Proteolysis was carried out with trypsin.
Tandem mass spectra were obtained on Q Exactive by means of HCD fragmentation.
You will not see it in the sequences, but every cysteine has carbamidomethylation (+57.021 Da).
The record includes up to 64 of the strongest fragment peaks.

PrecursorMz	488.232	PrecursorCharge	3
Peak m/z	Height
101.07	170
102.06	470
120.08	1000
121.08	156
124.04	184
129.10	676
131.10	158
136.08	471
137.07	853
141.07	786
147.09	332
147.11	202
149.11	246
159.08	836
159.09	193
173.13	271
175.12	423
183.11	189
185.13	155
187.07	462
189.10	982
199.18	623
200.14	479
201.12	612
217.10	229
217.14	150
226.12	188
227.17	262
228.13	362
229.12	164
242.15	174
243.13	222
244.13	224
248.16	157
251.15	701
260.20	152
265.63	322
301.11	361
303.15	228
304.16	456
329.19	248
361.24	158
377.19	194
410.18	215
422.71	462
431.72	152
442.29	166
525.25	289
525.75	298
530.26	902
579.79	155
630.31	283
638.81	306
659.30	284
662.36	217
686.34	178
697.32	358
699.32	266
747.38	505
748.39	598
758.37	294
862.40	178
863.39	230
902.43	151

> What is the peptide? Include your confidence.
GENLFDKEPEER
Estimated confidence: 99%

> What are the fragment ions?
102.06 immonium E, 120.08 immonium F, 159.08 a2+, 175.12 y1+, 187.07 b2+, 265.63 y4++, 301.11 b3+, 304.16 y2+, 525.25 y8++, 525.75 y8++ iso1, 530.26 y4+, 638.81 y10++, 659.30 y5+, 902.43 y7+

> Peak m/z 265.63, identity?
m/z 265.63 = y4++; the last 4 residues (PEER), charge 2+.

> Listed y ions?
y1, y2, y4, y5, y7, y8 and y10.

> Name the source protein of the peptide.
ABC transporter domain-containing protein (LOC112294036, A9SDL5), residues 166 to 177.

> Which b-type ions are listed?
b2 and b3.